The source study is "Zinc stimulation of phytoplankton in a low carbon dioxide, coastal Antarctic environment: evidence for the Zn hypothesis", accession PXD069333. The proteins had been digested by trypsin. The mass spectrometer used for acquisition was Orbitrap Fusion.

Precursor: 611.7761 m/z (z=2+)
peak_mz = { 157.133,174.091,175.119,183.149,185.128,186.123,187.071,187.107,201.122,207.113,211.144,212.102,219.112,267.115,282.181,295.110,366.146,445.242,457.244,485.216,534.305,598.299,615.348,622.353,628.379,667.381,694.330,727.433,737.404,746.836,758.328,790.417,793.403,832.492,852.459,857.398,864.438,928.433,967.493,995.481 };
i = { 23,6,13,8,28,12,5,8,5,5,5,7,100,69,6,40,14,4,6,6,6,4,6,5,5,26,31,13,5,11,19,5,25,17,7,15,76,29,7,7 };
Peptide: YMAVC[+57.0215]LM[+15.9949]YR
Probability: 0.99
Calculated mass: 1221.5345 Da
Backbone bonds with an ion: 6 of 8
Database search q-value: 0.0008
Measured neutral mass: 1221.538 Da
Residues the ladder does not order: Y1-M2, M7-Y8
Annotated peaks:
175.12 y1
485.22 y3
598.30 y4
758.33 y5
857.40 y6
928.43 y7
295.11 b2
366.15 b3
534.31 y4-CH4SO
694.33 y5-CH4SO
793.40 y6-CH4SO
864.44 y7-CH4SO
995.48 y8-CH4SO
267.12 a2